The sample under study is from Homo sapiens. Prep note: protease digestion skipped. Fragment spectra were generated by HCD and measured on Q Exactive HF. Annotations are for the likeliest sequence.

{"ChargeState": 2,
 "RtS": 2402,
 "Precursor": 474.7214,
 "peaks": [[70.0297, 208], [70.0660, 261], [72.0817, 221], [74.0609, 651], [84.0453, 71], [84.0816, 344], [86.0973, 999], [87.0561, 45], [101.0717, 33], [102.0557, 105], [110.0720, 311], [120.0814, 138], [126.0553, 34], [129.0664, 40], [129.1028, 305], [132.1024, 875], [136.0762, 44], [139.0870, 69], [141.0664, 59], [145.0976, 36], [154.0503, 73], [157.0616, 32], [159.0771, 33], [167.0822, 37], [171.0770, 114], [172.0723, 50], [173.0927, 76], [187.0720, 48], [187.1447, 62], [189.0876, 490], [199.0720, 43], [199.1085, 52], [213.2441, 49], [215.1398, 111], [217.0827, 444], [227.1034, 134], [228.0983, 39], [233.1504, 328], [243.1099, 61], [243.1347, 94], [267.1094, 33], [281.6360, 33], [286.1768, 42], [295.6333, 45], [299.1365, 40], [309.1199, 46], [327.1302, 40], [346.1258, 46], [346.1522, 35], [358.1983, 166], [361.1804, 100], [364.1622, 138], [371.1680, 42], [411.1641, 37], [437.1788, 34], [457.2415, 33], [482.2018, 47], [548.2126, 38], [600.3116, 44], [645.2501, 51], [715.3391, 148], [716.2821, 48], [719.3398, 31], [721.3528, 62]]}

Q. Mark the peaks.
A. 74.0609 is imm T | 84.0453 is imm E-H2O | 86.0973 is imm L/I | 87.0561 is imm N | 101.0717 is internal GA-CO | 102.0557 is imm E | 129.0664 is internal GA | 132.1024 is y1 | 145.0976 is internal AT-CO | 159.0771 is internal EG-CO | 172.0723 is internal GN | 173.0927 is internal AT | 187.0720 is internal EG | 189.0876 is a2 | 199.0720 is b2-H2O | 215.1398 is y2-H2O | 217.0827 is b2 | 233.1504 is y2 | 243.1099 is internal AGN | 286.1768 is y3-H2O | 346.1258 is b3 | 457.2415 is y5-H2O | 645.2501 is b7 | 716.2821 is b8

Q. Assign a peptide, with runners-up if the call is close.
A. SEEGAGNATL
Confidence in the match: secure

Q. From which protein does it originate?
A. Insulin-like growth factor-binding protein 3 receptor (TMEM219, Q86XT9), residues 161 to 170.

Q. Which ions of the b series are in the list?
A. b2, b3, b7 and b8.

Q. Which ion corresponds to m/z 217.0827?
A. The annotation at m/z 217.0827 is b2, which stands for the first 2 residues (SE), charge 1+.

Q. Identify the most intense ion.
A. m/z 86.0973 represents imm L/I, namely the immonium ion of leucine or isoleucine.